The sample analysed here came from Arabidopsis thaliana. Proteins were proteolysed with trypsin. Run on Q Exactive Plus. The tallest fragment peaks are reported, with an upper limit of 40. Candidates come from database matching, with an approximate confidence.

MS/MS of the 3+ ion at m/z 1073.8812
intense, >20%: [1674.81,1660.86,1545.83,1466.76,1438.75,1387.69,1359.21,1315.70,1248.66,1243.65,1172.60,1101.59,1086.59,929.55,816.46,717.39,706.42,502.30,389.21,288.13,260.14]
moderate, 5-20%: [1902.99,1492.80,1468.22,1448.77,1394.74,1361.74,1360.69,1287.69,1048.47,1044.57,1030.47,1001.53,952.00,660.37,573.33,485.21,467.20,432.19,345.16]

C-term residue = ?
The residue is lysine (K).

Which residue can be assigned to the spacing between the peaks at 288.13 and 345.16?
The match is glycine (G): gap 57.03, residue mass 57.02.

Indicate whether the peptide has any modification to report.
No modification to report.

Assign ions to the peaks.
260.14 -> a2 | 717.39 -> y8 | 288.13 -> b2 | 1545.83 -> y16 | 1101.59 -> y12 | 389.21 -> y4 | 1466.76 -> y32²⁺ | 1248.66 -> y13 | 816.46 -> y9 | 929.55 -> y10 | 1359.21 -> y29²⁺ | 1315.70 -> y28²⁺ | 1086.59 -> y22²⁺ | 502.30 -> y5 | 1660.86 -> y17 | 1674.81 -> b18 | 660.37 -> y7 | 1044.57 -> y11 | 345.16 -> b3 | 1001.53 -> y20²⁺ | 1394.74 -> y30²⁺ | 573.33 -> y6 | 485.21 -> b5-H2O | 1361.74 -> y14 | 952.00 -> y19²⁺ | 432.19 -> b4 | 1448.77 -> y15 | 1048.47 -> b12 | 1902.99 -> y19

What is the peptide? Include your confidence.
1. TWGSASGSGSGIGIVNKDPSLFGDLVGSAIGQGK	0.99

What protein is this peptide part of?
Tetratricopeptide repeat (TPR)-like superfamily protein (At3g16760, A0A654F7W2), residues 88 to 121; number of other genes with the same peptide: 3.

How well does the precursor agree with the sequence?
Since the calculated m/z is 1073.8809, the error works out to +0.3 ppm.